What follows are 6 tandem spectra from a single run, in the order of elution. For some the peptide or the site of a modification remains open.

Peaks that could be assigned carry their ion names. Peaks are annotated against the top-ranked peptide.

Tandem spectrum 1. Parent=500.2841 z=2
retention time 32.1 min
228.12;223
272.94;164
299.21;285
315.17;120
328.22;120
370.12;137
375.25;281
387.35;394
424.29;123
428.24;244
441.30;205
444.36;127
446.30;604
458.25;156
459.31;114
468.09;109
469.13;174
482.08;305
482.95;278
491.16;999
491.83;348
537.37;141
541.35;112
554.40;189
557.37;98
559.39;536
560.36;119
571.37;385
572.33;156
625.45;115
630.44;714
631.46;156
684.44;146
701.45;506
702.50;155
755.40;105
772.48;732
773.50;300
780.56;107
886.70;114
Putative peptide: no confident match

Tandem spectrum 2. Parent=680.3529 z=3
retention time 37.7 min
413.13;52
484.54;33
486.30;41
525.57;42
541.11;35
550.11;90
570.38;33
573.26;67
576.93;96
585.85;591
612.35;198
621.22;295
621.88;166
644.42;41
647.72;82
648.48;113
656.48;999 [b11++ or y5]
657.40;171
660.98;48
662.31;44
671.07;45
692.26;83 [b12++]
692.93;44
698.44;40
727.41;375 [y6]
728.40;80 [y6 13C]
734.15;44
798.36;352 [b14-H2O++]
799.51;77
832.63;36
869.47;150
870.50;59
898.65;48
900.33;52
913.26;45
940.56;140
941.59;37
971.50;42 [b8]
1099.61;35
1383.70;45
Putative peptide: AFSLYFELINLAETNHR as its M+1 isotope (45%)

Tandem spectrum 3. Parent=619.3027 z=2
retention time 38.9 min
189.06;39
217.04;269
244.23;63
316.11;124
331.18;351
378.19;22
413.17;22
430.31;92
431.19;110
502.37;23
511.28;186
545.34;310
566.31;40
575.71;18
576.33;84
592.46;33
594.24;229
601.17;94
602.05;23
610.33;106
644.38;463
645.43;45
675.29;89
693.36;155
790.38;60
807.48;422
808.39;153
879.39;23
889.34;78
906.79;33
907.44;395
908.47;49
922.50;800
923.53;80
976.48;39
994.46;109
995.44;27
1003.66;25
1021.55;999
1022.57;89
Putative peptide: none found

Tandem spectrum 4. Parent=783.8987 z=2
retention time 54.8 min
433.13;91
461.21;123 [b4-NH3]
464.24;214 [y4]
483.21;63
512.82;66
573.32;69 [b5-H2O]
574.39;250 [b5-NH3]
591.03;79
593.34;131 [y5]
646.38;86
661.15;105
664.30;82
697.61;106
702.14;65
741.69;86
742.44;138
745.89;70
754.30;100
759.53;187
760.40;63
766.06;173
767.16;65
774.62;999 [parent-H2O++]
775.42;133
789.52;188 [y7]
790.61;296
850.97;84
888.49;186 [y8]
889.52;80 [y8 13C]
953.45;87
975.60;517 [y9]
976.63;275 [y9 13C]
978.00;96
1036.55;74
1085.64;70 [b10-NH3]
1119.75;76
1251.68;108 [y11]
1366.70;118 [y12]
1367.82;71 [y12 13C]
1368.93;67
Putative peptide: QADYLSVPVEGPYK as its M+1 isotope (99%)

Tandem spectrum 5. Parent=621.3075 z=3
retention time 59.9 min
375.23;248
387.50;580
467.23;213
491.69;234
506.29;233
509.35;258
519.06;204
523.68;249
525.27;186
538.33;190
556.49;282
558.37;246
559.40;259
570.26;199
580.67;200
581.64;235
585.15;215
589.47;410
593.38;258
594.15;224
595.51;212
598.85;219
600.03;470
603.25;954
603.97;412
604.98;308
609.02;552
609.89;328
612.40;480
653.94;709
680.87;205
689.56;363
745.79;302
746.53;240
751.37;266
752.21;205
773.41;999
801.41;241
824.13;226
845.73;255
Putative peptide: no peptide assigned

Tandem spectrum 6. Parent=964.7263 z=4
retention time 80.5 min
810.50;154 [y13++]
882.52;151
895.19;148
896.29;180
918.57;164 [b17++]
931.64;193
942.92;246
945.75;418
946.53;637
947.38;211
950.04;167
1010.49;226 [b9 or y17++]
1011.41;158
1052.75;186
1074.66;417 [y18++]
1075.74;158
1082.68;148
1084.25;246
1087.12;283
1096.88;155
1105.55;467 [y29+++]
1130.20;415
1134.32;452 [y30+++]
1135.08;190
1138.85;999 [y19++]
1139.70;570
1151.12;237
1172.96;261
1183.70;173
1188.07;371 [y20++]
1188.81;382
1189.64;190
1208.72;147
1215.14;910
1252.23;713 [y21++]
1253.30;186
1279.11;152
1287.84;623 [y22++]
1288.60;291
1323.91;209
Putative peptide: NVQLSPELEEAAAQVQQEVTAAIEAEERELEQM(+15.99)R as its M+1 isotope (80%) or N(+0.98)VQLSPELEEAAAQVQQEVTAAIEAEERELEQM(+15.99)R (5%)
A deamidated peptide is hard to tell from a heavier isotope of the unmodified one.

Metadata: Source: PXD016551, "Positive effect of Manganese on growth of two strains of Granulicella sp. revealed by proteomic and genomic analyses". Taxon: Granulicella sp. The sample: strain: WH15; genome: CP042596; material: cells (cytosolic protein extract); time: day 4 of growth; medium: PSYL5 medium. The peptides result from digestion with trypsin. The spectra come from LTQ Orbitrap Velos, and fragmentation was by CID. Fragment masses are of low resolution, good to about 0.5 m/z.